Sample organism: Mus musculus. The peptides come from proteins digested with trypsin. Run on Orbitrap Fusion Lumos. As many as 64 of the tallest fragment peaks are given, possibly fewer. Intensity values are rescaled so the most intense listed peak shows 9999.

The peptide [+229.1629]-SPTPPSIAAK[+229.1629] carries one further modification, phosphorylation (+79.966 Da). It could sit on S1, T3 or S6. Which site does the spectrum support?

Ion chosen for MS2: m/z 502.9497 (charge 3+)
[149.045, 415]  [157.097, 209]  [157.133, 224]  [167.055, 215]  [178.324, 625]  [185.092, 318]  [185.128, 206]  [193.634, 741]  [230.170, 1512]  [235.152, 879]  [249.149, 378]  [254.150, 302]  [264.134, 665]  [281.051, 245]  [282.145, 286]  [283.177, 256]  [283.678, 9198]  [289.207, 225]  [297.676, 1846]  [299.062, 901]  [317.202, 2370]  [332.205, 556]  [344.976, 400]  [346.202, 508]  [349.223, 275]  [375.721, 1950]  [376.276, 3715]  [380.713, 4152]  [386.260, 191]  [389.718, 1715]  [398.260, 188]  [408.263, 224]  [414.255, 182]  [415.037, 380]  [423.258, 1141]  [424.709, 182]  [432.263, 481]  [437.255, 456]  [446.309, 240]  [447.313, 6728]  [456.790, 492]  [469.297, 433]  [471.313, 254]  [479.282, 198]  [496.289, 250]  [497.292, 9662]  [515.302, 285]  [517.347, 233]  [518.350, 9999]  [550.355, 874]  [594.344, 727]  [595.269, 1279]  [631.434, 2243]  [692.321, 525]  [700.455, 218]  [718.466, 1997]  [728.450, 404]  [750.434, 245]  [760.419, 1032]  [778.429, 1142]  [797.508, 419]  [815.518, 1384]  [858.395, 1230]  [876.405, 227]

T3 carries the modification: [+229.1629]-SPT[+79.9663]PPSIAAK[+229.1629]. The site that agrees with b_1 at 317.202 and b_2 at 414.255 is T3 and not S1. When tested against b_3 at 595.269, y_5 at 718.466 and y_6 at 815.518, the placement at T3 holds and the placement at S6 does not.

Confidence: 0.99
Peak annotations:
157.097: int(PS-CO)
157.133: int(IA-CO)
185.092: int(PS)
185.128: int(IA)
230.170: tag ion
264.134: int(PPS-H2O)
282.145: int(PPS)
289.207: a_1
317.202: b_1
376.276: y_1
386.260: a_2
408.263: y_6++
414.255: b_2
447.313: y_2
456.790: y_7++
497.292: b_3-H3PO4
518.350: y_3
594.344: b_4-H3PO4
595.269: b_3
631.434: y_4
692.321: b_4
700.455: y_5-H2O
718.466: y_5
778.429: b_6-H3PO4
797.508: y_6-H2O
815.518: y_6
858.395: b_6-H2O
876.405: b_6